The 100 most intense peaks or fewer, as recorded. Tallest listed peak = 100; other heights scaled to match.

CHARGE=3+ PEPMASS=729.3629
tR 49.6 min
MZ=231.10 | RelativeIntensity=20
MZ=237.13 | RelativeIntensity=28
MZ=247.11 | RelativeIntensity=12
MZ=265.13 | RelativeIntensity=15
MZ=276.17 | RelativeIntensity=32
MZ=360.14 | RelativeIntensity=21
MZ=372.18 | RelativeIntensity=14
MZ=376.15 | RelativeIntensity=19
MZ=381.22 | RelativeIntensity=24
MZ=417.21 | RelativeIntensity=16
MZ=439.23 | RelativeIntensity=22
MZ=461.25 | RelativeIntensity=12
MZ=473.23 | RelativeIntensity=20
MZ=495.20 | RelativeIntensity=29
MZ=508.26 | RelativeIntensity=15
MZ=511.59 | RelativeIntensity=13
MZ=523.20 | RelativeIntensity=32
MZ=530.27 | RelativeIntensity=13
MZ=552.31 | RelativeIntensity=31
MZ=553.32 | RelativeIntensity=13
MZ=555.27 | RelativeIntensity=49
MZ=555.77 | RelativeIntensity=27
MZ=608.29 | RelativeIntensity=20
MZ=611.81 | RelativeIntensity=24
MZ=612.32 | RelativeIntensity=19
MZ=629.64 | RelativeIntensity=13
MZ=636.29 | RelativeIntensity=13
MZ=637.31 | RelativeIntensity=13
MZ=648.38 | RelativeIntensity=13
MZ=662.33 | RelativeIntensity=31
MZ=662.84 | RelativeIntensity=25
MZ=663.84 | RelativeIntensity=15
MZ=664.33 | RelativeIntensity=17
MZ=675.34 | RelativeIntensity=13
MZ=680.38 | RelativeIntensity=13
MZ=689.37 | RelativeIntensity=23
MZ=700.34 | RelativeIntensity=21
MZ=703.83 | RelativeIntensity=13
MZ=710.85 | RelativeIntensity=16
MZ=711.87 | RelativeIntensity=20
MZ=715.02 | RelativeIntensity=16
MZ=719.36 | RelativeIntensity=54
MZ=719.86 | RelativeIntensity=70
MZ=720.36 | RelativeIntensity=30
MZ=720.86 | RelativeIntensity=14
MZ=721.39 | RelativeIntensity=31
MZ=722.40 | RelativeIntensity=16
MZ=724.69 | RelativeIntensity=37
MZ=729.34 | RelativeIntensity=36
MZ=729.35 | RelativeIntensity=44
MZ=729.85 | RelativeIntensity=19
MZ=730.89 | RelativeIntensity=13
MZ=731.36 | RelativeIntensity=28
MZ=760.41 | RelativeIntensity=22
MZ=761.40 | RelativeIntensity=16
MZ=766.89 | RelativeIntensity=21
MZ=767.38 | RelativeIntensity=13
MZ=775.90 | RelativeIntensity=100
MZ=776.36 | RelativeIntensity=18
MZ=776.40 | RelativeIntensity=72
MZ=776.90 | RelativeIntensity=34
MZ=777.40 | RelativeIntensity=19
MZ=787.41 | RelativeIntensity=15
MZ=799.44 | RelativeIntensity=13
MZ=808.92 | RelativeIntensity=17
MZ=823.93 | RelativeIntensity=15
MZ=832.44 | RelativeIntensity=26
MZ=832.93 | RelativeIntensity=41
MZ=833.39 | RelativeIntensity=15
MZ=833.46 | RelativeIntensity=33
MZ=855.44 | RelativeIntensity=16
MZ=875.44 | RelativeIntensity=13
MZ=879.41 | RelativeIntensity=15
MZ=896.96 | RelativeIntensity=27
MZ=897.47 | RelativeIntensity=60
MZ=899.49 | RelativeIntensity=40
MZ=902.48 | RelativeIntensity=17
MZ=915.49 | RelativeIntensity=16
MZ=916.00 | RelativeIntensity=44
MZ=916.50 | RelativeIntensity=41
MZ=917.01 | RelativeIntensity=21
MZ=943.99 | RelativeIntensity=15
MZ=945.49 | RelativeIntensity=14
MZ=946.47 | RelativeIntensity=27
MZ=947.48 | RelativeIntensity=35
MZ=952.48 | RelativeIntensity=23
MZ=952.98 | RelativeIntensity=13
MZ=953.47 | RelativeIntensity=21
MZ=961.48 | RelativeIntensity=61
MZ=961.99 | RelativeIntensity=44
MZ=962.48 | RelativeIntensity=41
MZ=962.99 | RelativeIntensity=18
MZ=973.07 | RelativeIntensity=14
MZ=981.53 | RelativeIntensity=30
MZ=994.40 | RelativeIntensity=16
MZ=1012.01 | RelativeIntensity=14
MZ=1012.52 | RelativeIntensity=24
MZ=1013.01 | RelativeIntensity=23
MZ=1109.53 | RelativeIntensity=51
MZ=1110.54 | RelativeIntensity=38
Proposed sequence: YTEELLNTLYADAHLYTR, 0.99
Modified residues: none | Molecular formula: C99H148N24O32 | Precursor mass error: -1.0 ppm | Measured neutral mass: 2185.067 Da
Matched peaks:
237.13 a2
247.11 b2-H2O
276.17 y2
372.18 int EEL
376.15 b3-H2O
439.23 y3
473.23 int TEEL
523.20 b4
552.31 y4
553.32 y4 isotope
555.27 y9++
555.77 y9++ isotope
608.29 a5
611.81 y10++
612.32 y10++ isotope
636.29 b5
662.33 y11++
662.84 y11++ isotope
689.37 y5
710.85 y12-NH3++
719.36 y12++
719.86 y12++ isotope
720.36 y12++ 2nd isotope
720.86 y12++ 3rd isotope
731.36 b6-H2O
760.41 y6
766.89 y13-H2O++
767.38 y13-NH3++
775.90 y13++
776.40 y13++ isotope
776.90 y13++ 2nd isotope
777.40 y13++ 3rd isotope
823.93 y14-NH3++
832.44 y14++
832.93 y14++ isotope
875.44 y7
896.96 y15++
946.47 y8
952.48 y16-H2O++
952.98 y16-H2O++ isotope
961.48 y16++
1012.01 y17++
1012.52 y17++ isotope
1013.01 y17++ 2nd isotope
1109.53 y9
1110.54 y9 isotope

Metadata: Derived from Flavobacterium sp. F52. Experimental condition: strain: DSM2064 (UW101); material: whole cells; medium: minimal A medium with xyloglucan. Digestion protease: trypsin. Instrument: Orbitrap Fusion.